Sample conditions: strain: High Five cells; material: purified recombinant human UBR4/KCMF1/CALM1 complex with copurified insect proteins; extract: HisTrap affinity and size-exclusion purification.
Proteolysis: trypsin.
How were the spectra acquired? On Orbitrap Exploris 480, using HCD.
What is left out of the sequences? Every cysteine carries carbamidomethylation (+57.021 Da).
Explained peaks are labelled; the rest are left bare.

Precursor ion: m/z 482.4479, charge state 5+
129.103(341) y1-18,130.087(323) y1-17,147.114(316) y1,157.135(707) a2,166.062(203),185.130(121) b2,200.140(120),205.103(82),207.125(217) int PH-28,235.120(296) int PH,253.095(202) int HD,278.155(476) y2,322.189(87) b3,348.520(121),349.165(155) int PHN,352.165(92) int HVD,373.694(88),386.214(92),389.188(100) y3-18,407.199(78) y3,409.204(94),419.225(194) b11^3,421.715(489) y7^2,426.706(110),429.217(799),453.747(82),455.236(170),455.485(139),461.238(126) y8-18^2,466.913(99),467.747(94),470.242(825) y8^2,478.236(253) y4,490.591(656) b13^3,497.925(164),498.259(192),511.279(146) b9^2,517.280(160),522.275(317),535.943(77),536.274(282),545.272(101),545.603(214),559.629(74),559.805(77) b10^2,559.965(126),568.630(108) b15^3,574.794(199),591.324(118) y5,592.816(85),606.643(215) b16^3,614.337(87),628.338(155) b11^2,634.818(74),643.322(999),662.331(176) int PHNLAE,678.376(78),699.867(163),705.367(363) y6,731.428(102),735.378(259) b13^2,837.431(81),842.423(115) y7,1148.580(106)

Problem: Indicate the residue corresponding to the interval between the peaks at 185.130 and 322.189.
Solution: It works out to 137.059, which fits histidine (H) (residue mass 137.059).

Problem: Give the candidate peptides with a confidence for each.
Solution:
1. ALHDLLRDSPHVDPHNLAEMK: 0.99

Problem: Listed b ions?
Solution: b2, b3, b9, b10, b11, b13, b15 and b16.

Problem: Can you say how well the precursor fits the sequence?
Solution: Theoretical m/z = 482.4486, thus error = -1.5 ppm.